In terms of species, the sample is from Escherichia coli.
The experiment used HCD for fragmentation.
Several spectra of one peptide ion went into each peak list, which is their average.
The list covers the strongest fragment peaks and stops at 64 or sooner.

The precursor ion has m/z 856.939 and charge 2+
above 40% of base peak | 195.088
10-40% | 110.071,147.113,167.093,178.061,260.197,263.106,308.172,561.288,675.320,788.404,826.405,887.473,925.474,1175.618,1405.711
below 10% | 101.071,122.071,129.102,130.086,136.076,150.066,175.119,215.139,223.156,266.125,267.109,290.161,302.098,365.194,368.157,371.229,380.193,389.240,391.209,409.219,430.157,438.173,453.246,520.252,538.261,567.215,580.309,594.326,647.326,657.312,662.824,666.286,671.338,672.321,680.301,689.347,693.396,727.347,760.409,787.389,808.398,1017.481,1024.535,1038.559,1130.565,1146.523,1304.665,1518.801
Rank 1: GHLTEHIVHQGDELK (99%)
Molecular formula: C74H117N23O24
Theoretical neutral mass: 1711.8642 Da
Bond coverage: 12 of 14
Protein: Transcriptional repressor RcnR (rcnR, P64530)
Position in protein: 59-73
Protein's organism: Escherichia coli
Order not fixed by the main ion series: G1-H2, G11-D12
Marked peaks:
m/z 147.11: y1
m/z 260.20: y2
m/z 389.24: y3
m/z 561.29: y5
m/z 689.35: y6
m/z 826.41: y7
m/z 925.47: y8
m/z 1038.56: y9
m/z 1175.62: y10
m/z 1304.67: y11
m/z 1405.71: y12
m/z 1518.80: y13
m/z 195.09: b2
m/z 308.17: b3
m/z 409.22: b4
m/z 538.26: b5
m/z 675.32: b6
m/z 788.40: b7
m/z 887.47: b8
m/z 1024.54: b9
m/z 662.82: b12++
m/z 727.35: b13++
m/z 129.10: y1-H2O
m/z 130.09: y1-NH3
m/z 371.23: y3-H2O
m/z 671.34: y6-H2O
m/z 672.32: y6-NH3
m/z 808.40: y7-H2O
m/z 290.16: b3-H2O
m/z 391.21: b4-H2O
m/z 520.25: b5-H2O
m/z 657.31: b6-H2O
m/z 167.09: a2
m/z 647.33: a6
m/z 760.41: a7
m/z 215.14: int LT
m/z 266.13: int HQ
m/z 267.11: int EH
m/z 302.10: int GDE
m/z 365.19: int VHQ
m/z 368.16: int TEH
m/z 380.19: int EHI
m/z 430.16: int QGDE
m/z 438.17: int HQGD
m/z 101.07: imm. Q
m/z 110.07: imm. H